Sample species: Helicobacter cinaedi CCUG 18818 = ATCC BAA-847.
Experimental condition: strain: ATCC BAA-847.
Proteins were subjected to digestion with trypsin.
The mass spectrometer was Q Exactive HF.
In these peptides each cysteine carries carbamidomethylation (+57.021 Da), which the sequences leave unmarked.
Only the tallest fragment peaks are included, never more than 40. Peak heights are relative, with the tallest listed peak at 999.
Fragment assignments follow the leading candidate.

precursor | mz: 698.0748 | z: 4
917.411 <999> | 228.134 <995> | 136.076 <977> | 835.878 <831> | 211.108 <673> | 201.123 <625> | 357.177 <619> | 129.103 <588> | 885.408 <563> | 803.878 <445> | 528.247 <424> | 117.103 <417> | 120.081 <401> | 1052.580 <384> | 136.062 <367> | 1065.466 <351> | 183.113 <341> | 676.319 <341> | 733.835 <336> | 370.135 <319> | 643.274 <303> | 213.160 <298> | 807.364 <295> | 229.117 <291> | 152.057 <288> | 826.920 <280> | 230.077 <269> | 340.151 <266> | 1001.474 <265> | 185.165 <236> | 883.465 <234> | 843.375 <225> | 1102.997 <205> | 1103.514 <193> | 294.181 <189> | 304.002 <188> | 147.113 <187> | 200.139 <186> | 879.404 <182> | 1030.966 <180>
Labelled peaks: 147.11: y1 +K, 294.18: y2 +F, 528.25: y4 +SM[Oxidation], 643.27: y5 +D, 879.40: y7 +HV, 1065.47: y9 +GE, 676.32: y12²⁺ +ASK, 733.84: y13²⁺ +D, 807.36: y14²⁺ +F, 835.88: y15²⁺ +G, 917.41: y16²⁺ +Y, 1030.97: y19²⁺ +GGI, 1103.00: y21²⁺ +GS, 228.13: b2 +VQ, 357.18: b3 +E, 843.38: b9, 129.10: y1-H2O, 1001.47: y9-CH4SO, 803.88: y15-CH4SO²⁺, 885.41: y16-CH4SO²⁺, 211.11: b2-NH3, 340.15: b3-NH3, 200.14: a2, 201.12: int EV-CO, 229.12: int EV, 120.08: imm. F, 136.08: imm. Y
Proposed peptide: VQEVEGSGGIYGFDASKGEHVDSM[Oxidation]FK
Confidence in the match: 99%
Alternatives: none close
Molecular formula: C121H181N31O43S
Mass error: +1.8 ppm
Explained intensity: 76%
Backbone bonds with an ion: 16 of 25
Source protein: Chaperonin GroEL (groEL, A0AAI8QI73)
Location: 466-491
Organism: Helicobacter cinaedi
Stretches of unproven order: V1-Q2, V4-E5, G6-S7, A15-K17, G18-E19, H20-V21, S23-M24